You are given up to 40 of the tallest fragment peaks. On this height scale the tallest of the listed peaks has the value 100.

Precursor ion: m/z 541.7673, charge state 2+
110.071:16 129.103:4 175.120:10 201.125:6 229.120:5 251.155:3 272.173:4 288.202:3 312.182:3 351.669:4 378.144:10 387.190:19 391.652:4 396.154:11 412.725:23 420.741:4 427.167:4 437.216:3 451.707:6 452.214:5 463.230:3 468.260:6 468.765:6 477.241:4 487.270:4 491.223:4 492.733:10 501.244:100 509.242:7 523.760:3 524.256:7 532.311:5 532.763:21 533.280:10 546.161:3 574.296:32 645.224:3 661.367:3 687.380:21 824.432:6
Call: EEHLSNTPR [almost certain]
PTMs: none; Calculated monoisotopic mass: 1081.5152 Da; Precursor mass error: +4.4 ppm; Intensity explained: 44%; Backbone bonds with an ion: 7 of 8; Precursor neutral mass: 1081.520 Da; Specificity: one end was not made by the enzyme; Stretches of unproven order: N6-T7
Peaks accounted for:
ion	m/z
y1	175.120
y2	272.173
y4	487.270
y5	574.296
y6	687.380
y7	824.432
y7++	412.725
y8++	477.241
b3	396.154
b4	509.242
b3-H2O	378.144
b4-H2O	491.223
prec-H2O++	532.763
int LS	201.125
imm H	110.071

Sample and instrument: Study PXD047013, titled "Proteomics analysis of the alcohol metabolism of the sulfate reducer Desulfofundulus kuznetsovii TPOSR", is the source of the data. organism=Desulfofundulus sp. TPOSR. Conditions of this sample: strain: TPOSR (DSM 110707); genome: GCF_011393055.1; material: cells; treatment: lactate (20 mM) as electron donor; time: mid-exponential phase. Protease for the digest: trypsin. Setup: Orbitrap Exploris 480, HCD.